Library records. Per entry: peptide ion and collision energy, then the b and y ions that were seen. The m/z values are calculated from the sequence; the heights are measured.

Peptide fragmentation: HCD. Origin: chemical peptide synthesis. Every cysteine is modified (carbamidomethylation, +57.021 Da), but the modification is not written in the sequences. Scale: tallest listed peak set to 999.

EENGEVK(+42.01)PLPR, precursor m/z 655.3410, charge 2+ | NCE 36
(175.119 80) <y1>
(259.092 90) <b2>
(272.172 250) <y2>
(326.711 40) <y5++>
(385.256 40) <y3>
(482.309 999) <y4>
(559.199 20) <b5>
(652.414 519) <y5>
(751.482 509) <y6>
(880.525 120) <y7>
(937.547 260) <y8>
(1051.589 210) <y9>

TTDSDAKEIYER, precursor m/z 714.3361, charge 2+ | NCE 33
(175.119 350) <y1>
(203.103 480) <b2>
(304.162 130) <y2>
(405.162 80) <b4>
(454.745 240) <y7++>
(467.225 450) <y3>
(512.259 160) <y8++>
(520.189 160) <b5>
(555.775 599) <y9++>
(580.309 559) <y4>
(591.226 80) <b6>
(613.288 759) <y10++>
(663.812 569) <y11++>
(709.352 999) <y5>
(837.446 699) <y6>
(848.363 120) <b8>
(908.484 849) <y7>
(961.447 80) <b9>
(1023.511 460) <y8>
(1110.543 539) <y9>
(1225.570 799) <y10>
(1326.617 30) <y11>

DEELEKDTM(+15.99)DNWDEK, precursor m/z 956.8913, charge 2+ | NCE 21
(147.113 50) <y1>
(245.077 70) <b2>
(276.155 999) <y2>
(374.119 120) <b3>
(391.182 80) <y3>
(577.262 120) <y4>
(616.246 310) <b5>
(691.305 460) <y5>
(770.335 380) <y12++>
(806.332 90) <y6>
(834.857 450) <y13++>
(859.368 290) <b7>
(899.378 709) <y14++>
(1054.415 310) <y8>
(1169.442 310) <y9>
(1222.478 500) <b10>
(1297.536 110) <y10>
(1637.627 320) <b13>

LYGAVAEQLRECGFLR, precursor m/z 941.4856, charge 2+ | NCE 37
(175.119 999) <y1>
(277.155 370) <b2>
(288.203 90) <y2>
(334.176 999) <b3>
(405.213 350) <b4>
(435.271 40) <y3>
(492.293 130) <y4>
(504.282 60) <b5>
(525.779 40) <y8++>
(589.809 300) <y9++>
(652.324 360) <y5>
(654.330 30) <y10++>
(689.848 80) <y11++>
(704.361 30) <b7>
(739.383 70) <y12++>
(774.901 40) <y13++>
(781.366 300) <y6>
(803.412 120) <y14++>
(832.420 50) <b8>
(884.944 70) <y15++>
(1050.551 30) <y8>
(1101.605 90) <b10>
(1230.648 110) <b11>
(1447.700 40) <b13>
(1594.768 60) <b14>
(1707.852 100) <b15>

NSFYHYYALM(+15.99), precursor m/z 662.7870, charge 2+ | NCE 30
(166.053 999) <y1>
(202.082 60) <b2>
(279.137 290) <y2>
(349.151 60) <b3>
(350.174 50) <y3>
(513.238 20) <y4>
(649.273 120) <b5>
(812.336 180) <b6>
(975.400 150) <b7>
(976.423 90) <y7>
(1046.437 360) <b8>
(1123.492 40) <y8>
(1159.521 110) <b9>

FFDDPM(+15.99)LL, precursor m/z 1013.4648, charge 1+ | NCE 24
(392.221 20) <y3>
(489.274 999) <y4>
(525.198 30) <b4>
(604.301 110) <y5>
(622.251 50) <b5>
(719.328 70) <y6>
(769.286 230) <b6>
(866.396 20) <y7>
(882.370 809) <b7>

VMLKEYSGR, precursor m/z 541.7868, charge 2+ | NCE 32
(175.119 50) <y1>
(231.116 669) <b2>
(232.140 30) <y2>
(319.172 90) <y3>
(344.200 60) <b3>
(370.190 370) <y6++>
(426.732 519) <y7++>
(472.295 20) <b4>
(482.236 390) <y4>
(492.253 559) <y8++>
(601.338 60) <b5>
(611.278 999) <y5>
(739.373 829) <y6>
(764.401 20) <b6>
(852.457 849) <y7>
(983.498 120) <y8>

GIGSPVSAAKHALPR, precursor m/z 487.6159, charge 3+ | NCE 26
(171.113 100) <b2>
(228.134 30) <b3>
(272.172 20) <y2>
(315.166 40) <b4>
(456.293 10) <y4>
(475.780 50) <y9++>
(525.314 20) <y10++>
(573.841 529) <y11++>
(593.352 50) <y5>
(617.357 70) <y12++>
(645.867 999) <y13++>
(721.447 10) <y6>
(792.484 10) <y7>
(950.553 40) <y9>